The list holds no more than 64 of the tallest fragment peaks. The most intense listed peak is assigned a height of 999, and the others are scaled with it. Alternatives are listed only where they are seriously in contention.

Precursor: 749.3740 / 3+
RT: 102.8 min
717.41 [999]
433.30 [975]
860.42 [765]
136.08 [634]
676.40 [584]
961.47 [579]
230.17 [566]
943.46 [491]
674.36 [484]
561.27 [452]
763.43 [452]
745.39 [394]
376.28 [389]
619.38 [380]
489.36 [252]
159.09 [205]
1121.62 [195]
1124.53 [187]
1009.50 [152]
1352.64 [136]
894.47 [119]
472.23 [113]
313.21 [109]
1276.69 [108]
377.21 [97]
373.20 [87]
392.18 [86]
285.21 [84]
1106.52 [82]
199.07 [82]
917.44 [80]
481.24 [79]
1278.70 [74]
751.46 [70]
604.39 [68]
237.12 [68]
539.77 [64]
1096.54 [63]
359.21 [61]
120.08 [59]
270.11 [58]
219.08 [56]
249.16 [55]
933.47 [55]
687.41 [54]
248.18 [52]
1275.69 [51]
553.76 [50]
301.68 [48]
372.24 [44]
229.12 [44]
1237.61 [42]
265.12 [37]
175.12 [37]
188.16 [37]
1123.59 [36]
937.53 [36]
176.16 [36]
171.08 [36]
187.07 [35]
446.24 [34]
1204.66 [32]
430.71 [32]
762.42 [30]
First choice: (+229.16)-ESDLADTYLDMSGWGK(+229.16) (confidence 99%)
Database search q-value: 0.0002
Protein: Beta-galactosidase (Ect3, Q9VGE7)
Residues whose order the peaks leave open: none
Labelled peaks: imm. Y (136.08); imm. W (159.09); AD internal (187.07); MS internal (219.08); DL internal (229.12); tag ion (230.17); TY-CO internal (237.12); TY internal (265.12); y3-NH3++ (301.68); b1+ (359.21); y1+ (376.28); YLD internal (392.18); y2+ (433.30); b2+ (446.24); b3+ (561.27); y3+ (619.38); b4+ (674.36); y4+ (676.40); b5+ (745.39); y5+ (763.43); b6+ (860.42); y6+ (894.47); a7+ (933.47); b7-H2O+ (943.46); b7+ (961.47); y7+ (1009.50); a8+ (1096.54); b8-H2O+ (1106.52); b8+ (1124.53); b9+ (1237.61); b10+ (1352.64)

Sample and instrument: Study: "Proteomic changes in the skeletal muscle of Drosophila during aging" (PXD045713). Sample species: Drosophila melanogaster. Sample details: run type: fraction series; strain: w1118; material: thorax (skeletal muscle), male; mixed conditions: age 1 week and 8 weeks; fraction: 15. Peptides were generated by digestion with trypsin. Spectra were recorded on Orbitrap Fusion using HCD fragmentation.